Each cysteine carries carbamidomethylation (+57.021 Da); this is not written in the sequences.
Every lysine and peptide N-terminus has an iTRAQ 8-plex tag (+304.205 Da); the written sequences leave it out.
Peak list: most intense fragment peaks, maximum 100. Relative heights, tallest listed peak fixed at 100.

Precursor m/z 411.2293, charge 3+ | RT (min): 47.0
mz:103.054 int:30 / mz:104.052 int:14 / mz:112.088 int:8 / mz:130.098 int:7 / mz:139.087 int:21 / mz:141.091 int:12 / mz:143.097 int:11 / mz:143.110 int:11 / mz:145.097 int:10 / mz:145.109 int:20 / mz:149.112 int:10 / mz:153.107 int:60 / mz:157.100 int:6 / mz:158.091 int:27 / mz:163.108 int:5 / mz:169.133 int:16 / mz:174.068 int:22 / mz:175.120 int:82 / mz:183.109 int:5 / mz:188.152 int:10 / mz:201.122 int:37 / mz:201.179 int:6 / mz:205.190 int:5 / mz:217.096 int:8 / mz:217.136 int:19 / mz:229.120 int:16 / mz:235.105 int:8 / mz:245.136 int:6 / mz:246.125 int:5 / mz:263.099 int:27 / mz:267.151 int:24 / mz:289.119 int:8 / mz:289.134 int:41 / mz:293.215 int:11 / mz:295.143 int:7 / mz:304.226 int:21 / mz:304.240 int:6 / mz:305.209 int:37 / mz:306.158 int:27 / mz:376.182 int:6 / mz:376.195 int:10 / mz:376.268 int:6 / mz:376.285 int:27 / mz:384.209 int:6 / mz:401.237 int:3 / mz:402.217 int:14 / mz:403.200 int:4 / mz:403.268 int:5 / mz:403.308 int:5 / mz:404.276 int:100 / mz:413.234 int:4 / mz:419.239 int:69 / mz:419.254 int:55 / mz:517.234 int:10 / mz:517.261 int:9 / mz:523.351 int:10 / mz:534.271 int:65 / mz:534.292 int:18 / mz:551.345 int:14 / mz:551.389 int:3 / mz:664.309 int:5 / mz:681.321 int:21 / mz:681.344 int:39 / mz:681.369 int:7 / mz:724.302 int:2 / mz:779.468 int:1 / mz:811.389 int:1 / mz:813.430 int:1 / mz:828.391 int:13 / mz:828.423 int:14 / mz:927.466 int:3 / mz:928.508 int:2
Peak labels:
175.120  y1 +R
306.158  y2 +M
419.239  y3 +L
534.271  y4 +D
681.344  y5 +F
828.423  y6 +F
404.276  b1 +V
551.345  b2 +F
813.430  b4 +FD
158.091  y1-NH3
289.134  y2-NH3
402.217  y3-NH3
517.234  y4-NH3
664.309  y5-NH3
811.389  y6-NH3
376.285  a1
523.351  a2
235.105  internal FD-CO
263.099  internal FD
295.143  internal FF
376.182  internal FDL
104.052  immonium M
305.209  cleaved tag
Rank 1: VFFDLMR
Confidence: 0.99
Molecular formula: C51[13C]7H90N13[15N]O13S
Cleavages seen: 6 of 6
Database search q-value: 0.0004
Precursor neutral mass: 1230.666 Da
Residues whose order the peaks leave open: none

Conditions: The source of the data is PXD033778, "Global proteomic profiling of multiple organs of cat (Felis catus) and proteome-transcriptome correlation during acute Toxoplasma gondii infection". Sample organism: Felis catus. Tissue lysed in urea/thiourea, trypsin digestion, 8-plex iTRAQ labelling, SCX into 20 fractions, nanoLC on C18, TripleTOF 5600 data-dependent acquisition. Proteolysis was carried out with trypsin. The spectra were recorded on TripleTOF 5600.